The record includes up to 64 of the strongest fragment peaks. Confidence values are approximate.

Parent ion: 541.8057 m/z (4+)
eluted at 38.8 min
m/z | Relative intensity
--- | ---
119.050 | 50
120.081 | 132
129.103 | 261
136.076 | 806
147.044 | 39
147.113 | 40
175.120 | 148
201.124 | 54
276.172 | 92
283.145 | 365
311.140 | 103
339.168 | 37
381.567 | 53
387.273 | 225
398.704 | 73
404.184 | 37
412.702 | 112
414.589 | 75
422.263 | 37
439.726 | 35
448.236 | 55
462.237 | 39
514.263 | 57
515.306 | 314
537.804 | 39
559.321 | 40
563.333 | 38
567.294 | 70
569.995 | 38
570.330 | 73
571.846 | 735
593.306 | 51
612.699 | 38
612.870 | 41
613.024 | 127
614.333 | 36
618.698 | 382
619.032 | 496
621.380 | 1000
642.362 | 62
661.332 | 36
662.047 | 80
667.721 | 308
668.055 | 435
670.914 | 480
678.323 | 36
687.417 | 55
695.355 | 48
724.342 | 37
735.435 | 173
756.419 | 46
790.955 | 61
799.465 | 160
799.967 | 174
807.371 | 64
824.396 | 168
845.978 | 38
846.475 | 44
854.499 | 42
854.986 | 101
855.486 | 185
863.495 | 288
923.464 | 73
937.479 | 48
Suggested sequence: YFKQQEVVLWRKGDIVR
Chance of being right: 0.99
Also possible: none
Formula: C101H158N28O25
Theoretical neutral mass: 2163.1953 Da
Intensity explained: 84%
Bonds covered: 14 of 16
Labelled peaks:
- imm(F), 120.081
- imm(Y), 136.076
- y1+, 175.120
- FK internal, 276.172
- a2+, 283.145
- b2+, 311.140
- y9+++, 381.567
- y3+, 387.273
- b6++, 412.702
- y10+++, 414.589
- y7++, 422.263
- b7++, 462.237
- KQQE internal, 514.263
- y8++, 515.306
- y5+, 559.321
- y9-NH3++, 563.333
- b4+, 567.294
- y9++, 571.846
- y10-NH3++, 612.870
- y15+++, 618.698
- y15+++ M+1, 619.032
- y10++, 621.380
- y16+++, 667.721
- y16+++ M+1, 668.055
- y11++, 670.914
- b5-NH3+, 678.323
- y6+, 687.417
- b5+, 695.355
- y12++, 735.435
- y13-NH3++, 790.955
- y13++, 799.465
- y13++ M+1, 799.967
- b6-NH3+, 807.371
- b6+, 824.396
- y14-NH3++, 854.986
- y14-NH3++ M+1, 855.486
- y14++, 863.495
- b7+, 923.464

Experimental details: The sample comes from Homo sapiens. Digest: trypsin. Precursors were fragmented using HCD.